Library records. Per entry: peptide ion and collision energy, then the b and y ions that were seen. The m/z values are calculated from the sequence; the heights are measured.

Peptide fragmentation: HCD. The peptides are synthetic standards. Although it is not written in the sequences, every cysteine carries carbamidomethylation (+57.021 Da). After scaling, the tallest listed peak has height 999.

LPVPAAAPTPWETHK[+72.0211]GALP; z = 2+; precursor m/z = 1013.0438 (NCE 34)
211.144  999 <b2>
310.213  405 <b3>
1405.711  275 <y12>
1207.611  221 <y10>
620.377  134 <b7>
1715.875  124 <y16>
116.071  107 <y1>
549.340  104 <b6>
478.302  100 <b5>
407.265  95 <b4>
1331.699  95 <b13>
1468.758  72 <b14>
1476.748  67 <y13>
898.970  61 <b17(2+)>
795.436  55 <y7>
863.452  47 <b16(2+)>
694.388  44 <y6>
229.155  43 <y2>
604.309  36 <y10(2+)>

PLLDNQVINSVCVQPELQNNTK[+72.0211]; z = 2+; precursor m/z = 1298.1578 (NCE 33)
681.357  999 <b6>
780.425  770 <b7>
1242.632  747 <y10>
439.255  727 <b4>
211.144  491 <b2>
553.298  421 <b5>
324.228  260 <b3>
1353.683  127 <b12>
219.134  96 <y1>

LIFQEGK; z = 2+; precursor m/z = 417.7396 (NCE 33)
147.113  999 <y1>
608.304  552 <y5>
333.177  315 <y3>
204.134  207 <y2>
461.235  134 <y4>
721.388  110 <y6>
227.175  102 <b2>

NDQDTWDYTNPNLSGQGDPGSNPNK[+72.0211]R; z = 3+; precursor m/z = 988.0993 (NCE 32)
941.480  999 <y8>
586.331  333 <y4>
471.244  257 <y8(2+)>
855.414  164 <y16(2+)>
1113.528  157 <y10>
1385.640  141 <y13>
700.374  136 <y5>
473.163  105 <b4>
1298.608  101 <y12>
574.210  99 <b5>
175.119  99 <y1>
875.317  82 <b7>
358.136  77 <b3>
787.406  69 <y6>
844.427  67 <y7>
760.290  49 <b6>
1056.507  46 <y9>
489.278  43 <y3>
230.077  42 <b2>
375.235  24 <y2>
293.669  22 <y4(2+)>
693.324  20 <y13(2+)>
1241.587  19 <y11>
912.435  16 <y17(2+)>
394.206  16 <y6(2+)>
1038.380  15 <b8>
1253.471  15 <b10>
350.690  13 <y5(2+)>
1498.724  13 <y14>
749.866  11 <y14(2+)>
557.268  8 <y10(2+)>
1577.650  8 <b13>
528.757  5 <y9(2+)>
1709.820  5 <y16>
621.297  5 <y11(2+)>
1139.428  4 <b9>
1245.568  2 <y22(2+)>

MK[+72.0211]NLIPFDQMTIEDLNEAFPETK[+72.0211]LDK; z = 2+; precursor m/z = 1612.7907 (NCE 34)
446.207  999 <b3>
902.483  653 <y7>
332.164  504 <b2>
559.291  484 <b4>
1049.551  152 <y8>
676.388  131 <y5>
1120.589  97 <y9>
575.340  87 <y4>
672.375  79 <b5>
375.224  74 <y3>
262.140  64 <y2>
1591.785  49 <y13>

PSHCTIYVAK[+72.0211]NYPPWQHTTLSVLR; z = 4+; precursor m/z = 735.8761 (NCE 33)
717.896  999 <y12(2+)>
669.370  145 <y11(2+)>
1337.732  143 <y11>
926.542  123 <y8>
175.119  93 <y1>
1054.600  78 <y9>
1434.785  77 <y12>
799.428  61 <y13(2+)>
789.483  59 <y7>
474.303  44 <y4>
688.435  44 <y6>
956.507  38 <y15(2+)>
1240.680  38 <y10>
992.026  28 <y16(2+)>
620.844  26 <y10(2+)>
856.449  24 <y14(2+)>
395.245  19 <y7(2+)>
463.775  17 <y8(2+)>
322.151  15 <b3>
288.203  14 <y2>
185.092  12 <b2>

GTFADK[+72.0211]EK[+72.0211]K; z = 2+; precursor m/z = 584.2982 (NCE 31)
862.452  999 <y6>
791.415  834 <y5>
347.229  639 <y2>
147.113  591 <y1>
1009.520  410 <y7>
676.388  401 <y4>
159.076  370 <b2>
505.264  304 <y7(2+)>
476.271  254 <y3>
306.145  119 <b3>
396.211  95 <y5(2+)>
377.182  93 <b4>
431.729  28 <y6(2+)>
692.325  4 <b6>
555.787  3 <y8(2+)>

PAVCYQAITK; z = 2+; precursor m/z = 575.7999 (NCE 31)
169.097  999 <b2>
147.113  632 <y1>
248.160  518 <y2>
883.434  373 <y7>
982.503  323 <y8>
1053.540  232 <y9>
723.404  200 <y6>
268.166  195 <b3>
790.355  182 <b7>
432.282  122 <y4>
428.196  105 <b4>
560.340  98 <y5>
719.318  81 <b6>
361.245  65 <y3>
442.221  41 <y7(2+)>
527.273  38 <y9(2+)>
903.439  37 <b8>
491.755  27 <y8(2+)>
591.260  22 <b5>
1004.487  5 <b9>

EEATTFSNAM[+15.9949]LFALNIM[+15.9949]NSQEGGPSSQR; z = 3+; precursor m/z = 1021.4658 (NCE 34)
175.119  999 <y1>
688.337  639 <y7>
1032.470  340 <y10>
631.316  284 <y6>
1146.513  265 <y11>
259.092  259 <b2>
817.380  250 <y8>
817.384  250 <y15(2+)>
574.294  214 <y5>

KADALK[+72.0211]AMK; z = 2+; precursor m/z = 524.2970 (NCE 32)
147.113  999 <y1>
919.492  649 <y8>
848.455  594 <y7>
733.428  206 <y6>
349.190  159 <y3>
278.153  148 <y2>
770.441  134 <b7>
549.307  123 <y4>
315.166  106 <b3>
901.481  99 <b8>
200.139  98 <b2>
662.391  97 <y5>
350.205  59 <b6(2+)>
699.404  56 <b6>
499.287  38 <b5>
460.250  33 <y8(2+)>
386.203  19 <b4>
367.217  9 <y6(2+)>
424.731  6 <y7(2+)>
275.157  5 <y4(2+)>
385.724  4 <b7(2+)>

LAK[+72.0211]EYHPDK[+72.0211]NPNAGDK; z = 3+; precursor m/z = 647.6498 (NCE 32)
878.910  999 <y14(2+)>
914.429  990 <y15(2+)>
147.113  689 <y1>
185.128  526 <b2>
301.151  493 <y6(2+)>
1127.533  465 <y10>
564.270  383 <y10(2+)>
778.852  318 <y13(2+)>
385.245  304 <b3>
319.161  192 <y3>
632.799  159 <y11(2+)>
262.140  78 <y2>
514.287  59 <b4>
814.409  55 <b6>
390.198  52 <y4>
714.331  48 <y12(2+)>
715.337  36 <y7>
670.828  34 <b10(2+)>
911.462  28 <b7>
677.350  25 <b5>
1030.480  22 <y9>
456.235  12 <b7(2+)>

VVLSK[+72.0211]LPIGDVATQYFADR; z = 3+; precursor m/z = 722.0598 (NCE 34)
671.315  999 <y5>
900.421  982 <y7>
971.458  911 <y8>
175.119  766 <y1>
508.251  606 <y4>
199.144  527 <b2>
1242.575  522 <y11>
712.460  498 <b6>
799.373  463 <y6>
599.376  298 <b5>
361.183  237 <y3>
1452.712  213 <y13>
1094.646  183 <b10>
1070.526  167 <y9>
312.228  164 <b3>
290.146  137 <y2>
1185.553  125 <y10>
405.260  78 <b7(2+)>
726.859  72 <y13(2+)>
300.192  59 <b5(2+)>
399.260  58 <b4>
809.513  52 <b7>
1193.714  40 <b11>
678.333  40 <y12(2+)>
336.161  39 <y5(2+)>
181.095  26 <y3(2+)>